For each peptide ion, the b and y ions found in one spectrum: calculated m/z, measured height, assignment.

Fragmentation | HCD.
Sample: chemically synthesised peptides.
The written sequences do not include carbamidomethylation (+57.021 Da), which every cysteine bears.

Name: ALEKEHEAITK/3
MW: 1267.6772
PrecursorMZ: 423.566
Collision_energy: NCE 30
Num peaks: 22
147.113 37 y1
185.128 40 b2
248.160 44 y2
314.171 3 b3
349.695 4 y6++
354.687 10 b6++
361.245 8 y3
419.209 19 b7++
432.282 18 y4
454.727 19 b8++
478.264 42 y8++
511.269 5 b9++
542.785 100 y9++
561.324 21 y5
571.309 3 b5
599.327 51 y10++
698.383 19 y6
708.367 9 b6
827.426 22 y7
837.410 16 b7
908.447 6 b8
955.521 6 y8

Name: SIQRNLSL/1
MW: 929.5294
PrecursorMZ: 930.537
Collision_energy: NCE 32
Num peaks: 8
201.123 23 b2
329.182 41 b3
485.283 100 b4
599.326 37 b5
602.362 23 y5
712.410 30 b6
730.421 21 y6
799.442 48 b7

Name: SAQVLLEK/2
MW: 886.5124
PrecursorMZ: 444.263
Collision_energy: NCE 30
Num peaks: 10
147.113 85 y1
159.076 100 b2
276.155 37 y2
287.135 27 b3
389.239 34 y3
499.287 15 b5
502.324 52 y4
601.392 68 y5
729.451 65 y6
800.488 9 y7

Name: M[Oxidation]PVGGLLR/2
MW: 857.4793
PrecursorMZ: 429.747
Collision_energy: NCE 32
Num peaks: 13
175.119 28 y1
245.095 15 b2
288.203 17 y2
307.703 1 y6++
344.164 12 b3
356.229 20 y7++
401.185 1 b4
401.287 14 y3
458.309 21 y4
515.330 100 y5
571.291 1 b6
614.398 49 y6
711.451 40 y7

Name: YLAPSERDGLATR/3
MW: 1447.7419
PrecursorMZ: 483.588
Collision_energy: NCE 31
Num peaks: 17
175.119 3 y1
276.167 1 y2
277.155 16 b2
347.204 1 y3
348.192 2 b3
394.722 2 y7++
459.244 1 y8++
495.238 1 b9++
502.760 6 y9++
517.309 4 y5
551.286 52 y10++
551.780 27 b10++
586.805 100 y11++
587.299 54 b11++
632.336 1 y6
643.347 22 y12++
989.469 1 b9

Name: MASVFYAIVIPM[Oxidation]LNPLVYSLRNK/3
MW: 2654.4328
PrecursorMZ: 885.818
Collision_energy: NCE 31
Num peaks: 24
147.113 5 y1
203.085 15 b2
261.156 6 y2
290.117 16 b3
389.185 5 b4
536.254 4 b5
545.324 3 y9++
617.373 7 y5
732.406 2 y12++
770.354 3 b7
780.436 21 y6
780.932 100 y13++
837.474 23 y14++
879.505 8 y7
887.008 17 y15++
943.550 11 y16++
979.069 15 y17++
1060.600 7 y18++
1089.641 30 y9
1134.135 5 y19++
1203.684 12 y10
1316.769 6 y11
1560.857 38 y13
1673.941 3 y14

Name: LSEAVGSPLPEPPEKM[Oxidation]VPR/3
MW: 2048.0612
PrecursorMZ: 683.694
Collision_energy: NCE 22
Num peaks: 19
175.119 2 y1
201.123 13 b2
330.166 8 b3
401.203 23 b4
485.263 8 y8++
500.271 19 b5
557.293 3 b6
598.311 12 y10++
644.325 7 b7
703.379 51 y12++
746.895 17 y13++
766.404 4 b15++
775.406 100 y14++
775.413 100 y6
824.940 29 y15++
860.459 19 y16++
924.980 12 y17++
968.496 7 y18++
1195.614 2 y10

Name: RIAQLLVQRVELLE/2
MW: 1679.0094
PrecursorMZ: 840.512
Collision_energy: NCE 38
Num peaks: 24
148.060 17 y1
261.145 33 y2
270.192 7 b2
341.230 10 b3
374.229 2 y3
397.766 7 b7++
461.795 2 b8++
469.288 16 b4
539.846 46 b9++
582.372 30 b5
589.380 10 b10++
653.901 100 b11++
695.456 65 b6
710.443 31 b12++
766.985 38 b13++
794.525 65 b7
886.499 12 y7
922.583 30 b8
985.568 20 y8
1098.652 25 y9
1211.736 20 y10
1339.794 11 y11
1410.832 41 y12
1523.916 21 y13

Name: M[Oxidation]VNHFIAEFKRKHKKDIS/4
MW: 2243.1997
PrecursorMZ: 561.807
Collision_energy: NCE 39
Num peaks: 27
106.050 33 y1
110.071 100 Imm-H
219.134 5 y2
243.141 10 y6+++
247.111 12 b2
249.610 4 b4++
323.144 8 b5++
361.154 33 b3
429.595 5 y10+++
462.256 31 y4
498.213 32 b4
533.982 5 y13+++
553.260 11 b9++
570.354 10 y9++
583.005 5 y14+++
590.351 20 y5
617.308 12 b10++
628.692 12 y15+++
643.888 25 y10++
645.281 18 b5
708.410 25 y11++
727.410 8 y6
743.928 61 y12++
758.365 6 b6
800.470 19 y13++
874.004 16 y14++
1139.701 6 y9

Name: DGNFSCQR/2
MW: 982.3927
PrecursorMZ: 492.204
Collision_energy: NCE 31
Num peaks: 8
173.056 17 b2
175.119 38 y1
287.099 25 b3
303.178 14 y2
349.158 4 y5++
463.208 42 y3
550.240 100 y4
697.309 56 y5

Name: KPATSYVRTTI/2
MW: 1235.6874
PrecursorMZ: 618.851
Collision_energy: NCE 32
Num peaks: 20
132.102 2 y1
226.155 16 b2
233.150 4 y2
297.192 5 b3
398.240 3 b4
452.256 1 b8++
485.272 2 b5
490.298 4 y4
502.780 1 b9++
506.277 2 y9++
553.304 6 b10++
554.803 22 y10++
589.367 8 y5
648.335 1 b6
747.404 1 b7
752.430 13 y6
839.462 24 y7
940.510 50 y8
1011.547 57 y9
1108.600 100 y10

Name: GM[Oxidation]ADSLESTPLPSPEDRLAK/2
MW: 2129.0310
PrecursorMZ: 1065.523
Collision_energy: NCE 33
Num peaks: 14
147.113 4 y1
205.064 5 b2
391.128 5 b4
487.335 16 y4
602.362 4 y5
720.287 4 b7
828.457 16 y7
870.462 15 y16++
927.976 5 y17++
1012.542 74 y9
1222.679 100 y11
1323.727 14 y12
1410.759 21 y13
1539.801 7 y14

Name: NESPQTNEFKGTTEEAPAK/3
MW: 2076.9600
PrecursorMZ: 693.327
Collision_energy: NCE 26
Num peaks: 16
147.113 7 y1
244.093 45 b2
315.203 11 y3
331.125 16 b3
386.240 4 y4
589.806 7 y11++
644.325 4 y6
657.284 5 b6
711.349 4 y13++
761.873 7 y14++
825.902 7 y15++
874.429 100 y16++
903.442 6 y9
917.945 97 y17++
982.466 3 y18++
1178.605 4 y11

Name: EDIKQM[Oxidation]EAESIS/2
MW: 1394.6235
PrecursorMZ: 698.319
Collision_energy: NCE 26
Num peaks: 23
106.050 4 y1
219.134 42 y2
245.077 26 b2
306.166 14 y3
358.161 13 b3
435.209 7 y4
445.700 14 b7++
481.218 38 b8++
486.256 3 b4
506.246 3 y5
545.740 57 b9++
589.256 100 b10++
635.288 2 y6
645.798 8 b11++
761.350 14 b6
890.392 26 b7
910.382 4 y8
961.430 36 b8
1038.477 17 y9
1090.472 55 b9
1151.561 5 y10
1177.504 91 b10
1290.588 3 b11